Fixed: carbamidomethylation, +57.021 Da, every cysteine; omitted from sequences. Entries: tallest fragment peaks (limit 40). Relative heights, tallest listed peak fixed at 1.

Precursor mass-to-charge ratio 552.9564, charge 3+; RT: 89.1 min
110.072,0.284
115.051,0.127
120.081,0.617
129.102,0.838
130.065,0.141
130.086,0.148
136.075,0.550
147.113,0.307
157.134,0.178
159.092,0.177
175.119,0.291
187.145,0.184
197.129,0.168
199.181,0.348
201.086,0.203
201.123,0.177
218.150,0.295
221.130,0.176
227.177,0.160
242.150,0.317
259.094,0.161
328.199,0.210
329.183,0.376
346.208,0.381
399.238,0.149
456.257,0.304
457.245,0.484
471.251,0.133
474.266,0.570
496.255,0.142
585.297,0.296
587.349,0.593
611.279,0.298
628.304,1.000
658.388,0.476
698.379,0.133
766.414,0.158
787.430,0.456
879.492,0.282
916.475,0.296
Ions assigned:
* 147.113 = y1+ +K
* 218.150 = y2+ +A
* 346.208 = y3+ +Q
* 474.266 = y4+ +Q
* 587.349 = y5+ +L
* 658.388 = y6+ +A
* 787.430 = y7+ +E
* 916.475 = y8+ +E
* 399.238 = b3+ +(carb)-NKL
* 628.304 = b5+ +ND
* 129.102 = y1-H2O+
* 130.086 = y1-NH3+
* 201.123 = y2-NH3+
* 328.199 = y3-H2O+
* 329.183 = y3-NH3+
* 456.257 = y4-H2O+
* 457.245 = y4-NH3+
* 496.255 = b4-NH3+
* 611.279 = b5-NH3+
* 201.086 = EA internal
* 242.150 = LQ internal
* 259.094 = EE internal
Plausible peptides:
* (carb)-NKLNDLEEALQQAK [probable]
Formula: C69H117N21O26
Monoisotopic mass: 1655.8479 Da
Precursor mass error: -0.3 ppm
Explained intensity: 65%
Bonds covered: 10 of 13
Source protein: Keratin, type II cytoskeletal 2 epidermal (KRT2, P35908)
Residues: 440-453
Taxon: Homo sapiens
Observed mass: 1655.847 Da
Order not fixed by the main ion series: N1-L3, N4-D5

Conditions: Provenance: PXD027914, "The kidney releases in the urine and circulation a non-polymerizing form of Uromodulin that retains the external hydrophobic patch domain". The specimen is from Homo sapiens. Conditions of this sample: material: urine; method: Orbitrap Exploris 480, FAIMS 3 compensation voltages, 180 min gradient. Protein cleavage by trypsin. The technique used to fragment the peptides was HCD.